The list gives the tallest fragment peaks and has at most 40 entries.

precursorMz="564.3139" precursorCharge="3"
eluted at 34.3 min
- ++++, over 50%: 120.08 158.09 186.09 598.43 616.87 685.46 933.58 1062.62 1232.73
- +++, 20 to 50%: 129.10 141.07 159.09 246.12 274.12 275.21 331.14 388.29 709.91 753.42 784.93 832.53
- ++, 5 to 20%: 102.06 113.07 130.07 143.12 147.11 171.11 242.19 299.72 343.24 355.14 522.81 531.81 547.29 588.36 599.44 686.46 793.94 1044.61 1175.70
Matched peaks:
102.06  immonium E
120.08  immonium F
129.10  y1-H2O
143.12  internal GL-CO
147.11  y1
158.09  a2
159.09  immonium W
171.11  internal GL
186.09  b2
242.19  internal LK
246.12  internal SW-CO
274.12  internal SW
275.21  y2
299.72  y5²⁺
331.14  internal SWG
343.24  y6²⁺
388.29  y3
522.81  y9-H2O²⁺
531.81  y9²⁺
588.36  y10²⁺
598.43  y5
616.87  y11²⁺
685.46  y6
709.91  y12²⁺
753.42  y13²⁺
832.53  y7
933.58  y8
1044.61  y9-H2O
1062.62  y9
1175.70  y10
1232.73  y11
Suggested sequence: NASWGLETFSPILKK
Assignment confidence: confident, 99%
PTMs: none; Calculated monoisotopic mass: 1689.9090 Da; Error: +6.4 ppm; Cleavages seen: 12 of 14; Taxon: Methanococcus maripaludis; Precursor neutral mass: 1689.920 Da

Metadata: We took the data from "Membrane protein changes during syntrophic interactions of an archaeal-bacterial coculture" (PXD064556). Species listed for the study: Nitratidesulfovibrio vulgaris str. Hildenborough and Methanococcus maripaludis S2. Digested with trypsin. The instrument was Orbitrap Exploris 480, and the fragmentation method was HCD.